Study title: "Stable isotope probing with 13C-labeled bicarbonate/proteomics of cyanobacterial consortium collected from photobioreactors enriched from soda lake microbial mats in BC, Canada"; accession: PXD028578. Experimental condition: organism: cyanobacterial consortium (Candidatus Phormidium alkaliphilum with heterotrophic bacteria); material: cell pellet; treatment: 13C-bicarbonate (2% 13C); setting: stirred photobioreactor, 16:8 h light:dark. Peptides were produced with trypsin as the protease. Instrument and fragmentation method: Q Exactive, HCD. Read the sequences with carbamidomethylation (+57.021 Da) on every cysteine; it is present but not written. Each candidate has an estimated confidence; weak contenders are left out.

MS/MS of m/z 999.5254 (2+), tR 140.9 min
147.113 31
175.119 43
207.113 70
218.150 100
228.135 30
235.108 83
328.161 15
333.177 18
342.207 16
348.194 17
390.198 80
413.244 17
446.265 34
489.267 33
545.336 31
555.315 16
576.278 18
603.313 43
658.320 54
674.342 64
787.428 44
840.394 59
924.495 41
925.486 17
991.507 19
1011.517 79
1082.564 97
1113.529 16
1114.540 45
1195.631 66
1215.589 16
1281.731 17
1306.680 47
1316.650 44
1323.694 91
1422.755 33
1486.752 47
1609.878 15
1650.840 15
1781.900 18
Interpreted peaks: y1 at 147.113; a2 at 207.113; y2 at 218.150; IN internal at 228.135; b2 at 235.108; NNV internal at 328.161; y3 at 333.177; b3 at 348.194; y4 at 390.198; y5 at 489.267; b5 at 576.278; y6 at 603.313; b6-NH3 at 658.320; y7 at 674.342; y8 at 787.428; y9 at 924.495; y10 at 1011.517; y11 at 1082.564; y12 at 1195.631; b12-H2O at 1306.680; y13 at 1323.694; y14 at 1422.755; y16 at 1650.840
Proposed peptide: SFINNVQLASHLANVGDAK - 0.99
Mods: none
Formula: C87H140N26O28
Explained intensity: 71%
Neutral mass: 1997.036 Da
Residues the ladder does not order: S1-F2